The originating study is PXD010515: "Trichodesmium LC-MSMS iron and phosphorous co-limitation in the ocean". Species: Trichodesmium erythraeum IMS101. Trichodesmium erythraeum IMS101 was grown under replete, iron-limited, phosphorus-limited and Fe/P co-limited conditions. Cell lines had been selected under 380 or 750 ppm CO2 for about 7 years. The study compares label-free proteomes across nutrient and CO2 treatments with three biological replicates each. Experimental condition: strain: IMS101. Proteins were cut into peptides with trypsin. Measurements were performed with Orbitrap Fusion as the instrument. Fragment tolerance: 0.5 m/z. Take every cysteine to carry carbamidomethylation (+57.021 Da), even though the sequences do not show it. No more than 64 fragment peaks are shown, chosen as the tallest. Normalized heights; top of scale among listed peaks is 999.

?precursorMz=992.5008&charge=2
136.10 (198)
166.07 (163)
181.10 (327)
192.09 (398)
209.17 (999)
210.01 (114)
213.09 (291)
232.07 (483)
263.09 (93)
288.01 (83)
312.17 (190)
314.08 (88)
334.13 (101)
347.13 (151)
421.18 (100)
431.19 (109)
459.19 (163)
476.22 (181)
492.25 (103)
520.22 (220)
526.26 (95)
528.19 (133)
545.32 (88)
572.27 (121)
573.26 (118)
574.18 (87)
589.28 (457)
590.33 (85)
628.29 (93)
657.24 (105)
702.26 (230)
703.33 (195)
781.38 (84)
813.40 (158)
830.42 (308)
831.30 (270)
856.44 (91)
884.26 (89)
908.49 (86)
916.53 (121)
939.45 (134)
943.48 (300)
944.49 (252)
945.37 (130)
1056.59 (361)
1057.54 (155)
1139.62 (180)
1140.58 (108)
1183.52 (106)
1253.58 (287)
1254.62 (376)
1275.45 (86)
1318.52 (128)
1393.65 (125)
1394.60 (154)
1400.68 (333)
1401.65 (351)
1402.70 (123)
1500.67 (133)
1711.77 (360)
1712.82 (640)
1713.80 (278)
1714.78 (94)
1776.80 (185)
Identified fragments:
181.10: a2
209.17: b2
232.07: y2
347.13: y3
421.18: b4
459.19: y4-17
476.22: y4
492.25: a5
520.22: b5
572.27: y5-17
589.28: y5
590.33: y5 13C
702.26: y6
781.38: b7
813.40: y7-17
830.42: y7
943.48: y8
1056.59: y9
1057.54: y9 13C
1254.62: a11
Top hit: AHPDVFNM(ox)LLQILEDGR
Probability: 99%
Modified residues: oxidation on M8 | Theoretical neutral mass: 1982.9884 Da | Precursor mass error: -0.7 ppm | Explained intensity: 41% | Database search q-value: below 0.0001 | Taxon: Trichodesmium erythraeum | Order taken from the database: A1-H2, P3-D4, F6-N7, G16-R17